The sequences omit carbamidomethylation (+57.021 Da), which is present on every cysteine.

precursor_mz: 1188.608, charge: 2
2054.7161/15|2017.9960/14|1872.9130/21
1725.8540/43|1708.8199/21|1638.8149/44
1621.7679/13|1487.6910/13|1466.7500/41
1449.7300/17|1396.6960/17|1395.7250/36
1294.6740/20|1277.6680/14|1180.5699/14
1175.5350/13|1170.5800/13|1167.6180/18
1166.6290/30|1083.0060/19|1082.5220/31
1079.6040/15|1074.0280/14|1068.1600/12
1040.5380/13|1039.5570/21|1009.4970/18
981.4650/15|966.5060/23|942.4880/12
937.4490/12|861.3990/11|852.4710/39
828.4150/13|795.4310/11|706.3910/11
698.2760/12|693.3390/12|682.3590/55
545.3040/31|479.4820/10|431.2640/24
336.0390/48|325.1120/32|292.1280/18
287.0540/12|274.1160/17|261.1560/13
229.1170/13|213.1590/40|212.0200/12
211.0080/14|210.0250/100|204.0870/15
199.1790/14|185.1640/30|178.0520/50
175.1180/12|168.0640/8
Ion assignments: y4 = 431.2640; y5 = 545.3040; y6 = 682.3590; y8 = 852.4710; y9 = 966.5060; y10 = 1079.6040; y11 = 1166.6290; y12 = 1294.6740; y13 = 1395.7250; y14 = 1466.7500; y16 = 1638.8149; y17 = 1725.8540; y18 = 1872.9130; b2 = 213.1590; b10 = 981.4650; b11 = 1082.5220; y12-NH3 = 1277.6680; y14-NH3 = 1449.7300; y16-NH3 = 1621.7679; y17-NH3 = 1708.8199; y21-NH3++ = 1074.0280; a2 = 185.1640; internal FGS-H2O = 274.1160; internal FGS = 292.1280
Call: LVFGSFSGDATQSLNGLHNGNLK 0.90
Chemical formula: C104H162N30O34
Monoisotopic mass: 2375.1870 Da
Bond coverage: 14 of 22
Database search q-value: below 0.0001
Order taken from the database: L1-V2, F3-S5, G8-D9, G16-L17, G20-K23

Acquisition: Species sampled: Arabidopsis thaliana. The digestion used trypsin.